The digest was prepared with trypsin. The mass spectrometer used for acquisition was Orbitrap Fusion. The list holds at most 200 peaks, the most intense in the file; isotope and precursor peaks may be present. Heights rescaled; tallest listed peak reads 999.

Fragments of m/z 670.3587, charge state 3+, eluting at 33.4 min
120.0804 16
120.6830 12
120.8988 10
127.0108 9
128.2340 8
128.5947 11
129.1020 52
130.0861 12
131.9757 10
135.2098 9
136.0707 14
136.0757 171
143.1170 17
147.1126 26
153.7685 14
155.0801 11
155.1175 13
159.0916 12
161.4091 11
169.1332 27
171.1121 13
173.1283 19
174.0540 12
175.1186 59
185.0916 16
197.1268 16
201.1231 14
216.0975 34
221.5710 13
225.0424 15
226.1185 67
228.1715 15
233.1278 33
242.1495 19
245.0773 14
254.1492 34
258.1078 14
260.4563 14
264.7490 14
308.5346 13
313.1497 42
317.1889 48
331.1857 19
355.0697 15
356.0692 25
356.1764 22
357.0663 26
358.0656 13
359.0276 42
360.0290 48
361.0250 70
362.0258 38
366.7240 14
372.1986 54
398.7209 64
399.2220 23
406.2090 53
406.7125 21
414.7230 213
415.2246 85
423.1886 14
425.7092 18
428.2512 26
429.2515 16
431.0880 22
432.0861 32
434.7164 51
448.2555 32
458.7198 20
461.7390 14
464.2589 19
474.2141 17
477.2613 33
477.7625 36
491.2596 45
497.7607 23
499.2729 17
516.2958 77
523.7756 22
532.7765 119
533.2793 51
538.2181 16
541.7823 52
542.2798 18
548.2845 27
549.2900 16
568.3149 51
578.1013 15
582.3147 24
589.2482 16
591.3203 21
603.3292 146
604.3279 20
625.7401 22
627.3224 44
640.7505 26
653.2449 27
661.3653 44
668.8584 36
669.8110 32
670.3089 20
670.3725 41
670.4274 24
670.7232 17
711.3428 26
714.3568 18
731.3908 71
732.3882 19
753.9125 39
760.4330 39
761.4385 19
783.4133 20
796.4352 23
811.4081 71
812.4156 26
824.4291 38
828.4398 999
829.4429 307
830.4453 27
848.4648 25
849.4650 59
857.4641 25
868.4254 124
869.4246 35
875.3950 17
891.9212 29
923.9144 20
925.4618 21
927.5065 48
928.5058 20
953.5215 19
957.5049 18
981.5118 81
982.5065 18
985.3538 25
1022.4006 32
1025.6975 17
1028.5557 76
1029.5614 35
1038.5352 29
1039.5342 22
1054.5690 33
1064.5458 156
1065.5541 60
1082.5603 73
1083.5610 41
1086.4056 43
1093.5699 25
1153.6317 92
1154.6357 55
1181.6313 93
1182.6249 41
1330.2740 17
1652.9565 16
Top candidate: SQRPTGPSGLTVPQSPMLR
Match confidence: 0.99
Mods: none
Elemental formula: C85H145N27O27S
Calculated monoisotopic mass: 2008.0524 Da
Share of listed intensity explained: 63%
Observed mass: 2008.054 Da
Fragment ions: 143.1170 internal-GL-28 | 155.0801 internal-GP | 169.1332 internal-VP-28 | 171.1121 internal-GL | 173.1283 internal-TV-28 | 175.1186 y_1 | 185.0916 internal-PS | 197.1268 internal-VP | 201.1231 internal-TV | 216.0975 b_2 | 226.1185 internal-PQ | 313.1497 internal-PQS | 372.1986 b_3 | 406.2090 b_8^2 | 406.7125 b_8^2+i | 414.7230 y_7^2 | 415.2246 y_7^2+i | 425.7092 b_9-18^2 | 434.7164 b_9^2 | 464.2589 y_8^2 | 491.2596 b_10^2 | 499.2729 y_4-17 | 516.2958 y_4 | 532.7765 b_11-18^2 | 533.2793 b_11-18^2+i | 541.7823 b_11^2 | 542.2798 b_11^2+i | 582.3147 b_12-18^2 | 591.3203 b_12^2 | 603.3292 y_5 | 604.3279 y_5+i | 627.3224 b_6 | 714.3568 y_6-17 | 731.3908 y_6 | 732.3882 y_6+i | 783.4133 a_8 | 811.4081 b_8 | 812.4156 b_8+i | 828.4398 y_7 | 829.4429 y_7+i | 830.4453 y_7+2i | 868.4254 b_9 | 869.4246 b_9+i | 927.5065 y_8 | 928.5058 y_8+i | 953.5215 a_10 | 981.5118 b_10 | 982.5065 b_10+i | 1028.5557 y_9 | 1029.5614 y_9+i | 1054.5690 a_11 | 1064.5458 b_11-18 | 1065.5541 b_11-18+i | 1082.5603 b_11 | 1083.5610 b_11+i | 1153.6317 a_12 | 1154.6357 a_12+i | 1181.6313 b_12 | 1182.6249 b_12+i